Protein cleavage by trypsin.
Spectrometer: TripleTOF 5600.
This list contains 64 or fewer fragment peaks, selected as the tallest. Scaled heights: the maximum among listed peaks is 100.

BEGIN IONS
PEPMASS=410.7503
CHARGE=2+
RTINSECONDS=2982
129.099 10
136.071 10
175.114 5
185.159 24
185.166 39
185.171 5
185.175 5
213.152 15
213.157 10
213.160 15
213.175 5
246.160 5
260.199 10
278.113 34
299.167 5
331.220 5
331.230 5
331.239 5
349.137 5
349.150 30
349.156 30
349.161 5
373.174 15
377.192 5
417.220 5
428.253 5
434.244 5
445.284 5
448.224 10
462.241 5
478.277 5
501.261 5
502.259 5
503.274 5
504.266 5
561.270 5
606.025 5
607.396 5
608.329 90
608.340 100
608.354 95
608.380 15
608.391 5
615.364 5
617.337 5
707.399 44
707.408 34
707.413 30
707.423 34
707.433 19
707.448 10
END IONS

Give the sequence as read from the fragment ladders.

With m/z 410.7503 and charge 2+, the precursor has a neutral mass of 819.486 Da.

For the y series, read from the C-terminus and start from water plus a proton (19.018):
y2 260.199: +241.181 = a gap that fits K + L/I (order open)
y3 331.230: +71.031 = A
y4 445.284: +114.054 = N
y5 608.340: +163.056 = Y
y6 707.408: +99.068 = V
Whole peptide (MH+) minus the last y ion: 113.09 = L/I

That gives LVYNA[241.181]; these steps do not settle the rest. L stands for leucine or isoleucine, which have the same mass.

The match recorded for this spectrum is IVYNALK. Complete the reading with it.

Gap 241.181 -> LK (241.179)
Peptide mass: 819.485 Da (calculated).

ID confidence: very high, 98%
Interpreted peaks: 608.340 [y5] | 185.166 [a2] | 707.408 [y6] | 349.150 [int. YNA] | 213.160 [b2] | 260.199 [y2] | 331.230 [y3] | 428.253 [y4-NH3] | 445.284 [y4]